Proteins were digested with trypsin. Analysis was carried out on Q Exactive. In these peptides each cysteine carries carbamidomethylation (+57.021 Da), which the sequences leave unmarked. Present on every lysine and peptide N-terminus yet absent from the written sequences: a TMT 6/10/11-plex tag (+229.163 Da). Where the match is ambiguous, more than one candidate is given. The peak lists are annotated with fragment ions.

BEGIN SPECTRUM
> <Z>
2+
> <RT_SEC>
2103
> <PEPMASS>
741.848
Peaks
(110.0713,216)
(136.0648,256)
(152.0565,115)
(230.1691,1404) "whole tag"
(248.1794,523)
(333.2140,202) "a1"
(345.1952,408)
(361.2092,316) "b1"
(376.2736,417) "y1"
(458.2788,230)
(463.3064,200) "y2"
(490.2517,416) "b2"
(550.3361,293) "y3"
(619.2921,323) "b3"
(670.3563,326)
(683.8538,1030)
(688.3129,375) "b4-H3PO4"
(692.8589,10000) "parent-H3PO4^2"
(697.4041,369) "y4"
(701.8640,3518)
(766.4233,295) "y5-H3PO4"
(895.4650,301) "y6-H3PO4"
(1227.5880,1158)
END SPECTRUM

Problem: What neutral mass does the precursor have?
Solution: Neutral mass = 2 × (m/z − 1.00728) = 1481.681 Da.

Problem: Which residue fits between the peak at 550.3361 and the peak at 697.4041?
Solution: The observed gap, 147.0680, agrees with the residue mass of phenylalanine (F), 147.0684.

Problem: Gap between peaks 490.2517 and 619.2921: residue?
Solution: Measured gap 129.0404 versus residue mass 129.0426: a match to glutamate (E).

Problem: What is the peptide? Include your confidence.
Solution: MEES[Phospho]FSSK
Match confidence: confident

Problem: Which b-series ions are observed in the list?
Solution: b1, b2 and b3.

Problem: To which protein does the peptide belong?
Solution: Lamina-associated polypeptide 2, isoforms beta/gamma (TMPO, P42167), residues 382 to 389.

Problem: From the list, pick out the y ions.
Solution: y1, y2, y3 and y4.